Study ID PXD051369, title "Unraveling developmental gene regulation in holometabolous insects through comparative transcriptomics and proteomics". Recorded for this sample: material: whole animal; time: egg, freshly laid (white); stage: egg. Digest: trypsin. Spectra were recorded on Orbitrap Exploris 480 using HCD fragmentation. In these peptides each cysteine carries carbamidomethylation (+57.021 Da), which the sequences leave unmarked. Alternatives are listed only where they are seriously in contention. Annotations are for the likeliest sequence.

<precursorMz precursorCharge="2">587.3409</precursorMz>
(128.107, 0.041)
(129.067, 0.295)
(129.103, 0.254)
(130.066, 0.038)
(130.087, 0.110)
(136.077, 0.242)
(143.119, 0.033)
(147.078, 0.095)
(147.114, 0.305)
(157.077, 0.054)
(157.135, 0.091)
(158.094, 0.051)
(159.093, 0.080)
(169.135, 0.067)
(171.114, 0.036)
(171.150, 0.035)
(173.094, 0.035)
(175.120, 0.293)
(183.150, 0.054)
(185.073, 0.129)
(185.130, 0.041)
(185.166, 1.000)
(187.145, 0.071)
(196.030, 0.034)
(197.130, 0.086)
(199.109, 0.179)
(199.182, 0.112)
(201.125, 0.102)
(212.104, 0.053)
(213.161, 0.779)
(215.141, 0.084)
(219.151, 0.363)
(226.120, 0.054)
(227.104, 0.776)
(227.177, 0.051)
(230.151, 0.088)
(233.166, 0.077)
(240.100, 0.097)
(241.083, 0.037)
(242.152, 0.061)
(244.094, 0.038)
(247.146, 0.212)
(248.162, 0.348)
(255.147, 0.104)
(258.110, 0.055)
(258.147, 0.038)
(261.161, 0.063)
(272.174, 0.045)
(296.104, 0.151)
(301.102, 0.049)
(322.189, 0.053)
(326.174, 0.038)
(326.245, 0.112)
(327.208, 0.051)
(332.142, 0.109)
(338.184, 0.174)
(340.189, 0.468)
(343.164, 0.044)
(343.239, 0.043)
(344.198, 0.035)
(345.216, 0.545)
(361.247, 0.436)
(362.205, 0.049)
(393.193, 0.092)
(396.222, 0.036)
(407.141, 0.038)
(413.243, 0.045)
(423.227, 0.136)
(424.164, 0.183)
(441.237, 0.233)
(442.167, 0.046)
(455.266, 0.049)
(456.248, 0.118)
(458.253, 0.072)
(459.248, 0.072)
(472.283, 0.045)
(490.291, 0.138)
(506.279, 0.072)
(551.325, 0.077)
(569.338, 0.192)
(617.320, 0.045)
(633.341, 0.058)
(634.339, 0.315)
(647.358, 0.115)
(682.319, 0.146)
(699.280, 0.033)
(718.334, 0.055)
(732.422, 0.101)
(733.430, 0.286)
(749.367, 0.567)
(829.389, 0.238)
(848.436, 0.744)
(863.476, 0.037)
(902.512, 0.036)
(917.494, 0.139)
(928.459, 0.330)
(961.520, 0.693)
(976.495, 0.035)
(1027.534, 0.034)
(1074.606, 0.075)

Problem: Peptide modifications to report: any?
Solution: No, nothing to report.

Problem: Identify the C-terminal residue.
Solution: Arginine [R].

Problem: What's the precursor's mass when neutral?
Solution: Multiplying (m/z − 1.00728) by 2 gives a neutral mass of 1172.667 Da.

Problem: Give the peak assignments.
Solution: 175.120 (y1); 393.193 (y3); 506.279 (y4); 634.339 (y5); 749.367 (y6); 848.436 (y7); 961.520 (y8); 1074.606 (y9); 213.161 (b2); 326.245 (b3); 158.094 (y1-17); 185.166 (a2); 343.164 (int(VDQ)); 456.248 (int(IVDQ))

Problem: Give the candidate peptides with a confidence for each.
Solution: VLIVDQLSMR
ID confidence: confident
Probably co-isolated: FVVFTQDYR/2 at m/z 587.80, with 247.146 (b2); 338.184 (y2); 682.319 (y5); 829.389 (y6); 928.459 (y7); 1027.534 (y8)